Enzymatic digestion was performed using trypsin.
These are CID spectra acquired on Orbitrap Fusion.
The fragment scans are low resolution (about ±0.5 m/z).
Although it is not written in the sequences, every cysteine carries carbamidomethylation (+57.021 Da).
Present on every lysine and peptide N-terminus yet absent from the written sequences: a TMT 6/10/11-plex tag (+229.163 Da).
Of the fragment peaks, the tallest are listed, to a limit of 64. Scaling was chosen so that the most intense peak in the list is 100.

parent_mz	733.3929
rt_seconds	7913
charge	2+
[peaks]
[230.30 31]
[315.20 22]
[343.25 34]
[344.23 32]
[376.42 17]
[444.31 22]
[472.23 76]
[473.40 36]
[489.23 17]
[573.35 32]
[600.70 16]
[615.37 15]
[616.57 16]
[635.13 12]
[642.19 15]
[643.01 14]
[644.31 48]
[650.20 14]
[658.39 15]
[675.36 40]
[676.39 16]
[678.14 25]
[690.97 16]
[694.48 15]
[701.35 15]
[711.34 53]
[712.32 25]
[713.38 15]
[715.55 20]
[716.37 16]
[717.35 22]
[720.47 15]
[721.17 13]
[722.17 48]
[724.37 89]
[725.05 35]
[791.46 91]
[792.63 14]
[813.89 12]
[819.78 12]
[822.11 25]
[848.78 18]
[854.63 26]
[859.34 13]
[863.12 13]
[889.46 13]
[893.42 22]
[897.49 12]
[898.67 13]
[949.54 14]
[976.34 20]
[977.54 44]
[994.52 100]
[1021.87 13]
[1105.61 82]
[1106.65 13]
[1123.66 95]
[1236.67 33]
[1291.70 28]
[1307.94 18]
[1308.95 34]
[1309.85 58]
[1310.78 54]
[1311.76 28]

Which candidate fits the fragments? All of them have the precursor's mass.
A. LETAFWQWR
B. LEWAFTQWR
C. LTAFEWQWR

Option: A; peptide: LETAFWQWR. Tally of matched b and y ions: 14 for A, 9 for B and 9 for C.

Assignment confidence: secure
Explained peaks:
- 315.20: a1
- 343.25: b1
- 444.31: a2
- 472.23: b2
- 489.23: y3
- 573.35: b3
- 644.31: b4
- 675.36: y4
- 676.39: y4 M+1
- 724.37: precursor-H2O²⁺
- 791.46: b5
- 792.63: b5 M+1
- 893.42: y6
- 949.54: a6
- 977.54: b6
- 994.52: y7
- 1105.61: b7
- 1106.65: b7 M+1
- 1123.66: y8
- 1291.70: b8